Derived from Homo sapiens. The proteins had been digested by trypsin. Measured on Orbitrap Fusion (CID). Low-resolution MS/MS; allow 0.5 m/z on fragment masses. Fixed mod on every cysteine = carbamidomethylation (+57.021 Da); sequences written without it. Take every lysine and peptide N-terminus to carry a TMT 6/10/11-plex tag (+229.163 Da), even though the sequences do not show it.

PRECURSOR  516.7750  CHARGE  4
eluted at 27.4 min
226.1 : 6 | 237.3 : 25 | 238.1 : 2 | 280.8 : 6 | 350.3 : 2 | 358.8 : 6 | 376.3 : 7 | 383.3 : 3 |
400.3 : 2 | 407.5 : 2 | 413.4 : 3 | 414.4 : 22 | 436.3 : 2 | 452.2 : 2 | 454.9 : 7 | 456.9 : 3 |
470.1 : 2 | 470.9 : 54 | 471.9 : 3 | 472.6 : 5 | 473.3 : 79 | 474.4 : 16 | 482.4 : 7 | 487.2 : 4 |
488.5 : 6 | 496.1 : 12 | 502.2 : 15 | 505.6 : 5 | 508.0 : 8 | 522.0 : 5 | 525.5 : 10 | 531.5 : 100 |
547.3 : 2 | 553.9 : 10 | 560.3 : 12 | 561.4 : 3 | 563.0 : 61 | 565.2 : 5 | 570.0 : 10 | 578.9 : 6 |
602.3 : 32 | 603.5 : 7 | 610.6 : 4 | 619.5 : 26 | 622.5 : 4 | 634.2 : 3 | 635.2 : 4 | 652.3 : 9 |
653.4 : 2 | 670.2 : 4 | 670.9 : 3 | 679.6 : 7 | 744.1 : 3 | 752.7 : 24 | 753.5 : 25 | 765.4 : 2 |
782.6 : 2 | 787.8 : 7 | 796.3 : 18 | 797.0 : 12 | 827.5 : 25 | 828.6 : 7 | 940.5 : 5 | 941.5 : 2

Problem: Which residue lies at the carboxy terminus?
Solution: Lysine, symbol K.

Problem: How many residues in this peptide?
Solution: A total of 14 residues.

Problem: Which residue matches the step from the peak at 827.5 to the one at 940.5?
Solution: A difference of 113.0 is observed; it matches leucine or isoleucine (L/I), residue mass 113.1.

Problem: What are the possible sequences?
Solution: WADPQISESNFSPK
How sure: 99%

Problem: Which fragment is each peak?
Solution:
| m/z | ion |
|---|---|
| 473.3 | y2 |
| 563.0 | y8 2+ |
| 470.9 | b6 2+ |
| 602.3 | b3 |
| 619.5 | y9 2+ |
| 237.3 | y2 2+ |
| 827.5 | b5 |
| 752.7 | b11 2+ |
| 414.4 | b5 2+ |
| 796.3 | b12 2+ |
| 474.4 | y2 iso1 |
| 560.3 | y3 |
| 570.0 | b8-H2O 2+ |
| 553.9 | y8-H2O 2+ |
| 376.3 | y1 |
| 828.6 | b5 iso1 |
| 578.9 | b8 2+ |
| 940.5 | b6 |
| 561.4 | y3 iso1 |
| 941.5 | b6 iso1 |

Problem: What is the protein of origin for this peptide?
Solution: ADP-ribose pyrophosphatase, mitochondrial (NUDT9, Q9BW91), residues 110 to 123.

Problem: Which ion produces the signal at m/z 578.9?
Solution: Ion b8 2+ is the peak at m/z 578.9: the first 8 residues (WADPQISE), charge 2+.

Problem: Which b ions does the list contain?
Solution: b3, b5, b6, b8, b11 and b12.